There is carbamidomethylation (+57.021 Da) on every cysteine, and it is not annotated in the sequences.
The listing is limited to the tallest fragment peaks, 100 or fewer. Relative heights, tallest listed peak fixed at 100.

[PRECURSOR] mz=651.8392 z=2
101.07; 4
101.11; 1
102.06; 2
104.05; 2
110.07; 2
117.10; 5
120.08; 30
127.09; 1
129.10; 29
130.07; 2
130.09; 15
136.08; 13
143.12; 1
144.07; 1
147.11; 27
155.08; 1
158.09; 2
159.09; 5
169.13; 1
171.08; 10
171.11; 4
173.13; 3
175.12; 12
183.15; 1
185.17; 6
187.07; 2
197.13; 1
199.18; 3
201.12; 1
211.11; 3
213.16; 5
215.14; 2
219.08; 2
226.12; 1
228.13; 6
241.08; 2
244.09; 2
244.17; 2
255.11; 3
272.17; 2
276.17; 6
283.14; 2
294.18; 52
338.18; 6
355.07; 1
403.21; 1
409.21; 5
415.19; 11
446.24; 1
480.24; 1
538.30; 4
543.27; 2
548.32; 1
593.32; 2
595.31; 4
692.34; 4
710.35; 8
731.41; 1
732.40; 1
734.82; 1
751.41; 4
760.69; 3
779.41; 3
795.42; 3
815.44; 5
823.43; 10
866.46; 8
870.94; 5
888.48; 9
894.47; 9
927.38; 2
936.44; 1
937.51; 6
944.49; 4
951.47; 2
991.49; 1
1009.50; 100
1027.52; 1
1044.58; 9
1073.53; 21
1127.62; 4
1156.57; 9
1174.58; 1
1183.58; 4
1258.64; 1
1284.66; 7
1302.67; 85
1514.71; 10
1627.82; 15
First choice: (ac)-TDRPPTLADFK
Chance of being right: 99%
Lower-ranked matches: none found
Precursor error: +1.7 ppm
Intensity explained: 65%
Observed mass: 1301.664 Da
Order not fixed by the main ion series: P4-T6
Assigned peaks: K immonium 101.11, F immonium 120.08, y1-H2O 129.10, y1-NH3 130.09, b1 144.07, y1 147.11, int. AD 187.07, int. TL-H2O 197.13, int. TL 215.14, b2-H2O 241.08, y2-H2O 276.17, y2 294.18, b7-H2O^2+ 403.21, y3 409.21, b3 415.19, y4 480.24, int. PPTLAD 595.31, b6-H2O 692.34, b6 710.35, b7 823.43, y8 888.48, b8 894.47, b9-H2O 991.49, b9 1009.50, y9 1044.58, b10 1156.57, p 1302.67

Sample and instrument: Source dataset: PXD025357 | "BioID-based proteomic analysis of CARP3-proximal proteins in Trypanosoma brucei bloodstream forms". Sample source (organism): Trypanosoma brucei. Sample conditions: material: cells; time: bloodstream form. Digestion enzyme: trypsin. The mass spectrometer used for acquisition was Q Exactive. Fragment m/z values are singly charged equivalents where a charge could be assigned, and as recorded otherwise.